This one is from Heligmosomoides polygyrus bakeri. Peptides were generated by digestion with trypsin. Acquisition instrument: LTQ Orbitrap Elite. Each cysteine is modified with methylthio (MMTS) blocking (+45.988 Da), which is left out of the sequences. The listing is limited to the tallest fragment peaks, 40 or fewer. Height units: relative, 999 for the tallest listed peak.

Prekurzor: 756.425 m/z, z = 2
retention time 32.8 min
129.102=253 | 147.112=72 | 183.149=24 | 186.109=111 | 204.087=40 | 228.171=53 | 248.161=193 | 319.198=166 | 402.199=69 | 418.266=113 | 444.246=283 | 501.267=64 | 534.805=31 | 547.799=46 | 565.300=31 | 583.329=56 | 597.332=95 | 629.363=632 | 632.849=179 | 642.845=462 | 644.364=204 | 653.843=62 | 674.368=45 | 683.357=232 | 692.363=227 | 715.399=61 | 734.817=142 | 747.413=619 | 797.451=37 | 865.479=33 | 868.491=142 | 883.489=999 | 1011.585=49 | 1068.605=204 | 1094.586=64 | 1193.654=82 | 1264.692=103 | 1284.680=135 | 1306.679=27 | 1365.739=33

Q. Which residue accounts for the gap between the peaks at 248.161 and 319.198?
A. The spacing of 71.037 matches alanine (A), whose residue mass is 71.037.

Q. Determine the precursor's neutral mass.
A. Neutral mass: 1510.835 Da; formula: (m/z − 1.00728) × 2.

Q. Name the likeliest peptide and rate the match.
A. KVTDGKPAAPEVATK (prob. 0.99)

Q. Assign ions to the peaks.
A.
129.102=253 [y1-H2O] | 147.112=72 [y1] | 183.149=24 [?] | 186.109=111 [?] | 204.087=40 [?] | 228.171=53 [b2] | 248.161=193 [y2] | 319.198=166 [y3] | 402.199=69 [internal-TDGK] | 418.266=113 [y4] | 444.246=283 [b4] | 501.267=64 [b5] | 534.805=31 [y11^2] | 547.799=46 [b11^2] | 565.300=31 [internal-PAAPEV] | 583.329=56 [?] | 597.332=95 [b12^2] | 629.363=632 [b6] | 632.849=179 [b13^2] | 642.845=462 [y13^2] | 644.364=204 [y6] | 653.843=62 [?] | 674.368=45 [b14-H2O^2] | 683.357=232 [?] | 692.363=227 [?] | 715.399=61 [y7] | 734.817=142 [?] | 747.413=619 [?] | 797.451=37 [b8] | 865.479=33 [y9-H2O] | 868.491=142 [b9] | 883.489=999 [y9] | 1011.585=49 [y10] | 1068.605=204 [y11] | 1094.586=64 [b11] | 1193.654=82 [b12] | 1264.692=103 [b13] | 1284.680=135 [y13] | 1306.679=27 [?] | 1365.739=33 [b14]

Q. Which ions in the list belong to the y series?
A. y1, y2, y3, y4, y6, y7, y9, y10, y11 and y13.

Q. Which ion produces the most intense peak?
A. The peak at m/z 883.489 is assigned to y9, which represents the last 9 residues (PAAPEVATK), charge 1+.